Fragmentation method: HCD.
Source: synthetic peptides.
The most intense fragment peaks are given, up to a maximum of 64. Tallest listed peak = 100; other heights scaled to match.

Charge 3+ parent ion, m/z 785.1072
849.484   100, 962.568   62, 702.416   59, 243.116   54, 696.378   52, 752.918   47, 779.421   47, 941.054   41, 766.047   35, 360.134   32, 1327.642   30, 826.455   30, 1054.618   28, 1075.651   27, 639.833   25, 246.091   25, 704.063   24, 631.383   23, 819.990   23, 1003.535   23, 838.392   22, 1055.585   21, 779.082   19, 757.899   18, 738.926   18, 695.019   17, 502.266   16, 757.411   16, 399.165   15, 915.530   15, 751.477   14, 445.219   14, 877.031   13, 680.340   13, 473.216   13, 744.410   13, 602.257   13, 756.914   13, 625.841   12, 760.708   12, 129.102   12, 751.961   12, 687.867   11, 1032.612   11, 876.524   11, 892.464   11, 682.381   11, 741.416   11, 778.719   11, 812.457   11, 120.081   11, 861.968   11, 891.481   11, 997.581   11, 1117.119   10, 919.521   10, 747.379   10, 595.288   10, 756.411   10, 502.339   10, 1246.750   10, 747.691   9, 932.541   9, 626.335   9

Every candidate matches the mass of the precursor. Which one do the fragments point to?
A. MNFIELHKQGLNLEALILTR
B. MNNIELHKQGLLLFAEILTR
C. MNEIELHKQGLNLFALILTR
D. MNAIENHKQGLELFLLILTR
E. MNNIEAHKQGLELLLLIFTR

Answer: B, MNNIELHKQGLLLFAEILTR.

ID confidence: almost certain
Peak identities: 120.081 immonium F, 246.091 b(2), 360.134 b(3), 473.216 b(4), 502.339 y(4), 602.257 b(5), 631.383 y(5), 639.833 b(11)^2+, 687.867 b(12)-NH3^2+, 696.378 b(12)^2+, 702.416 y(6), 744.410 b(13)-NH3^2+, 752.918 b(13)^2+, 819.990 y(14)^2+, 826.455 b(14)^2+, 849.484 y(7), 861.968 b(15)^2+, 876.524 y(15)^2+, 877.031 y(15)^2+ 13C, 932.541 y(16)-NH3^2+, 941.054 y(16)^2+, 962.568 y(8), 1054.618 y(18)^2+, 1075.651 y(9)